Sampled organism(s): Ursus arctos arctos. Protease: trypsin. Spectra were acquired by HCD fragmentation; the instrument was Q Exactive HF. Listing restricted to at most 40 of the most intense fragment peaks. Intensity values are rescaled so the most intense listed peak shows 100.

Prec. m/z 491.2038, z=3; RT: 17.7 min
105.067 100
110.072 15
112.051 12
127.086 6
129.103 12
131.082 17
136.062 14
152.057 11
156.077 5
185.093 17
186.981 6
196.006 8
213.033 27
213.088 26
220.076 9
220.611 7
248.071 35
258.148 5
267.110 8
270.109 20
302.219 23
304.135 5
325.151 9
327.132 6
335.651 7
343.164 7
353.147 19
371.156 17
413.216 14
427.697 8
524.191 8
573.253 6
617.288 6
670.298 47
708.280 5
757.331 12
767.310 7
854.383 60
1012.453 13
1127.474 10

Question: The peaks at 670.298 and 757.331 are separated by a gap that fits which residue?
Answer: Spacing 87.033 -> serine (S), residue mass 87.032.

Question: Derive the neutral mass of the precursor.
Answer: Using (m/z − 1.00728) × 3, the mass is 1470.590 Da.

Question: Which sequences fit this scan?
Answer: SC(+57.02)PDGTPSPC(+57.02)HEK [very strong, 99%]

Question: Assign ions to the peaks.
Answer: 110.072 (imm. H); 129.103 (y1-H2O); 220.076 (a2); 248.071 (b2); 258.148 (y2-H2O); 270.109 (int(PDG)); 335.651 (y5++); 343.164 (int(GTPS)); 371.156 (int(PDGT)); 413.216 (y3); 427.697 (y7++); 524.191 (int(PC(+57.02)HE)); 573.253 (y4); 670.298 (y5); 708.280 (int(PSPC(+57.02)HE)); 757.331 (y6); 854.383 (y7); 1012.453 (y9); 1127.474 (y10)

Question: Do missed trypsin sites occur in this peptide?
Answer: None were missed.

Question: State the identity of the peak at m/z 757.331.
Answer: At m/z 757.331 the ion is y6, which denotes the last 6 residues (SPCHEK), charge 1+.

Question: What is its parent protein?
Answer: Cartilage oligomeric matrix protein (COMP, A0A452SU76, Ursus americanus), residues 227 to 239; the same sequence is also encoded elsewhere (other genes: 2).

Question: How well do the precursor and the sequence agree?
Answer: From the calculated m/z, 491.2029, an error of +1.9 ppm follows.